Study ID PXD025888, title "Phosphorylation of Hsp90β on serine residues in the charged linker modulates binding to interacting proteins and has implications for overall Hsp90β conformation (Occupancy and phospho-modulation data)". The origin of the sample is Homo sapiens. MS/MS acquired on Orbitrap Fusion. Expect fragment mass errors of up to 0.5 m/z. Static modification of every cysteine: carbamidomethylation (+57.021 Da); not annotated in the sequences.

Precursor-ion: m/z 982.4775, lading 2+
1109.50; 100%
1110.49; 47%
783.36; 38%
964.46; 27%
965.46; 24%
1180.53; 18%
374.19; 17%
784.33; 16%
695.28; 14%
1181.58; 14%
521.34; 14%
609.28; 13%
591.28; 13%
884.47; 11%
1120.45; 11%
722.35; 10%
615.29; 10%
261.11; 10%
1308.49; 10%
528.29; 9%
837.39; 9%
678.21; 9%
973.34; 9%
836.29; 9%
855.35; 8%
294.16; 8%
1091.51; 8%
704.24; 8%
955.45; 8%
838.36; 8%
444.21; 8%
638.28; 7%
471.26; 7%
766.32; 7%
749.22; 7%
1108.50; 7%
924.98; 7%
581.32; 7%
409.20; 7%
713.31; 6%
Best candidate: unassigned
Neutral mass: 1962.940 Da